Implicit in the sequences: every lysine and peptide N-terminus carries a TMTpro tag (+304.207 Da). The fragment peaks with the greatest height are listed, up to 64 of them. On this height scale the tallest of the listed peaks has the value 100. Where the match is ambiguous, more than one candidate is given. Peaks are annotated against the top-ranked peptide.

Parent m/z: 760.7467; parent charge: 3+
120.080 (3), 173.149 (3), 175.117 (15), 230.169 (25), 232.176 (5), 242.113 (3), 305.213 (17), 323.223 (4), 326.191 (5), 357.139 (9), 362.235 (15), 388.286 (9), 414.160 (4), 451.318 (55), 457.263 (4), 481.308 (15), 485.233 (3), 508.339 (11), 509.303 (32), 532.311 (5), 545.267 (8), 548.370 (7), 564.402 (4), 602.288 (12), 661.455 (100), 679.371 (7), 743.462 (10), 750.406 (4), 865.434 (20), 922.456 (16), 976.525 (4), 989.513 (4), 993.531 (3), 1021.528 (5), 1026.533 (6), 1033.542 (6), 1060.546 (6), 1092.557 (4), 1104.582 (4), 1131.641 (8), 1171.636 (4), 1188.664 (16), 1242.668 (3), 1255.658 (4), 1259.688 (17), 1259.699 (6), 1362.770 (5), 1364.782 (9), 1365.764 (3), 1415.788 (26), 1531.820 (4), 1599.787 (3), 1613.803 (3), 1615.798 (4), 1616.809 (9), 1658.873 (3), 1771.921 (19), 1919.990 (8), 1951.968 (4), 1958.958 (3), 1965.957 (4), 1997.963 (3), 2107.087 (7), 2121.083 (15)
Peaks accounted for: 175.117: y1 +R, 545.267: y5, 602.288: y6 +G, 1131.641: y8 +PK, 1188.664: y9 +G, 1259.699: y10 +A, 1415.788: y12 +GV, 1658.873: y15 +GAD, 1771.921: y16 +P[Oxidation], 362.235: b1 +G, 509.303: b2 +F, 679.371: b4 +P[Oxidation]G, 750.406: b5 +A, 865.434: b6 +D, 922.456: b7 +G, 1021.528: b8 +V, 1092.557: b9 +A, 1171.636: y9-NH3, 1242.668: y10-NH3, 481.308: a2, 993.531: a8, 242.113: int P[Oxidation]GA, 357.139: int P[Oxidation]GAD, 414.160: int P[Oxidation]GADG, 120.080: imm F, 305.213: tag ion
Best match: GFP[Oxidation]GADGVAGPKGPSGER
Confidence: fairly confident
Lower-ranked matches: none close
Molecular formula: C87[13C]14H160N24[15N]4O31
Calculated monoisotopic mass: 2279.2155 Da
Bonds covered: 13 of 17
Measured neutral mass: 2279.218 Da

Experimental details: Species sampled: Mus musculus. Sample details: strain: C57BL/6J; genotype: wild type; mixed in run: ages 6, 15, 24 and 30 months. Enzyme: trypsin. Mass spectrometer used: Orbitrap Fusion Lumos.